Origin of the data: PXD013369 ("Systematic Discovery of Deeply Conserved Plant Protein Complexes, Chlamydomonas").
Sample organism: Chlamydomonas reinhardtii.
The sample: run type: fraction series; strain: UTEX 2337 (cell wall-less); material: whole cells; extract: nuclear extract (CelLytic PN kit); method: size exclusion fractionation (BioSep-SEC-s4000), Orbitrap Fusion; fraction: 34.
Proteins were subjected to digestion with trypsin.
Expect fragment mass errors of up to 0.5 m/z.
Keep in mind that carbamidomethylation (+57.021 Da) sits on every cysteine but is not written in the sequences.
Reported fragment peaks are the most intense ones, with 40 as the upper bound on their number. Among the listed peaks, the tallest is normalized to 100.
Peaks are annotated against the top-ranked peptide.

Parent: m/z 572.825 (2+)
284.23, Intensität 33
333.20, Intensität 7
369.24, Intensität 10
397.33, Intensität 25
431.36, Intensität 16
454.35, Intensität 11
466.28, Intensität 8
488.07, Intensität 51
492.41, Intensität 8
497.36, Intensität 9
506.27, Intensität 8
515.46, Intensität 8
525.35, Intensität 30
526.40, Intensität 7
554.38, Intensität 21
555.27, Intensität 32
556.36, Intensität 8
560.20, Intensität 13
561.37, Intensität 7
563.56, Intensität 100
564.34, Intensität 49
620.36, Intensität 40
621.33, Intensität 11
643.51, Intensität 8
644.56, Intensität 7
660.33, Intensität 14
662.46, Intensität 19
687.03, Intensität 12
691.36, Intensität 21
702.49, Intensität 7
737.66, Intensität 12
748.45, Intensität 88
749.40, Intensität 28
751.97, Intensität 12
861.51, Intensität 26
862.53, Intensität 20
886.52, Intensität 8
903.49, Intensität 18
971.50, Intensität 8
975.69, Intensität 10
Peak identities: y4 at 506.27, y6 +GG at 620.36, y7 +A at 691.36, y8 +G at 748.45, y9 +I at 861.51, y9²⁺ at 431.36, y10²⁺ +L at 488.07, b3 +GIL at 284.23, b4 +I at 397.33, b5 +G at 454.35, b6 +A at 525.35, a4 at 369.24, a6 at 497.36, a7 at 554.38, b6 isotope at 526.40, y6 isotope at 621.33, y8 isotope at 749.40
Best candidate: GILIGAGGSMLR
Confidence: 99%
Other contenders: none found
Modified residues: none
Elemental formula: C49H89N15O14S
Theoretical neutral mass: 1143.6434 Da
Explained intensity: 52%
Bond coverage: 6 of 11
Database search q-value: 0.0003
Organism: Chlamydomonas reinhardtii
Observed mass: 1143.635 Da
Stretches of unproven order: G1-I2, S9-R12